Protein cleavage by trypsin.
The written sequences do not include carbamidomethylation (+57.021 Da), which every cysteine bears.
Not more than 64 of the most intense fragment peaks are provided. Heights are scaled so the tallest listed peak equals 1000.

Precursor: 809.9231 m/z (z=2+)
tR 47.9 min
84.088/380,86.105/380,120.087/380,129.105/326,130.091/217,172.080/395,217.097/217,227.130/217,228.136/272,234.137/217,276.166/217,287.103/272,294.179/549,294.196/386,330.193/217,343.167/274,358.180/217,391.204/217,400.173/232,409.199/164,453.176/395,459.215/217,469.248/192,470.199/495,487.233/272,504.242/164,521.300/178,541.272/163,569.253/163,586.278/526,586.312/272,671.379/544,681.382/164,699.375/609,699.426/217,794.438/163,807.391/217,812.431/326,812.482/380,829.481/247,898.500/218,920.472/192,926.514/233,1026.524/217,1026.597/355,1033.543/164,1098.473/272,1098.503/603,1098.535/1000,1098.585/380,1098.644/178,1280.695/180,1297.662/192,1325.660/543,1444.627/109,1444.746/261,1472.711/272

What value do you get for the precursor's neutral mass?
The m/z less the proton mass (1.00728), all multiplied by 2, is 1617.832 Da.

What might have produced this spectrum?
SRNEVLLNGDINFK
Est. probability: 0.99

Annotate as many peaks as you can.
1098.54  b(10)
699.38  b(6)
294.18  y(2)
671.38  a(6)
1325.66  b(12)
586.28  b(5)
470.20  b(4)-NH3
812.48  b(7)
228.14  int(LN)
487.23  b(4)
1472.71  b(13)
1444.75  a(13)
926.51  b(8)
400.17  int(LNGD)
898.50  a(8)
130.09  y(1)-NH3
276.17  y(2)-H2O
330.19  a(3)
358.18  b(3)
391.20  y(3)-NH3
807.39  y(7)
920.47  y(8)
1297.66  a(12)
521.30  y(4)
681.38  b(6)-H2O
1033.54  y(9)
541.27  b(10)-NH3++
569.25  b(5)-NH3
794.44  b(7)-H2O

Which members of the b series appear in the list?
b3, b4, b5, b6, b7, b8, b10, b12 and b13.

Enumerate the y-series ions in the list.
y2, y4, y7, y8 and y9.

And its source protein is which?
Translation initiation factor IF-3 (infC, P55973, Helicobacter pylori), residues 2 to 15.

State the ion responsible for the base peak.
m/z: 1098.535 | Ion: b(10) | Description: the first 10 residues (SRNEVLLNGD), charge 1+